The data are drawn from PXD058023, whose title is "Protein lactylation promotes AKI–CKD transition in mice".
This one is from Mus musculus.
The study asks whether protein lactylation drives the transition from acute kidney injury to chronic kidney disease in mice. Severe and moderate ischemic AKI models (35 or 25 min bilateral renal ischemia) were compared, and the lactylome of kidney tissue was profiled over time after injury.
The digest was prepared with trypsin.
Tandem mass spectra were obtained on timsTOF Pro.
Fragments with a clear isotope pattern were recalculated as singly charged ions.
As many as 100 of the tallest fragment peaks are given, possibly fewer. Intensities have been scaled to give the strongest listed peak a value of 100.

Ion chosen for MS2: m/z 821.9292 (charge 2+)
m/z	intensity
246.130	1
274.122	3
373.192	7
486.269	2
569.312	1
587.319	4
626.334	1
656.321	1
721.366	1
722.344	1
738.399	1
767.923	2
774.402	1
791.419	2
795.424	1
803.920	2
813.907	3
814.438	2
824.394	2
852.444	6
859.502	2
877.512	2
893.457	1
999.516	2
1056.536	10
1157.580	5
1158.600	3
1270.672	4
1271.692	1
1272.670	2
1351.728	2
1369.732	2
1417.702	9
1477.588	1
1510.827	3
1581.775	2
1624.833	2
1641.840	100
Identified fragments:
- 738.399: y5
- 795.424: y6
- 852.444: y7
- 999.516: y8
- 1056.536: y9
- 1157.580: y10
- 1270.672: y11
- 1369.732: y12
- 274.122: b2
- 373.192: b3
- 486.269: b4
- 587.319: b5
- 791.419: b7
- 721.366: y5-NH3
- 1351.728: y12-H2O
- 569.312: b5-H2O
- 626.334: b6-H2O
- 246.130: a2
Proposed peptides:
- C[Carbamidomethyl]LVLTGFGGYDK[hydroxyisobutyryl]VK (0.85)
Modifications: carbamidomethylation on C1 and hydroxyisobutyrylation on K12 | Mass error: +0.1 ppm | Matched intensity: 28% | Bond coverage: 8 of 13 | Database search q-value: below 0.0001 | Source protein: Synaptic vesicle membrane protein VAT-1 homolog (Vat1, Q62465) | Protein positions: 63-76 | Observed mass: 1641.844 Da | Residues whose order the peaks leave open: C1-L2, Y10-K14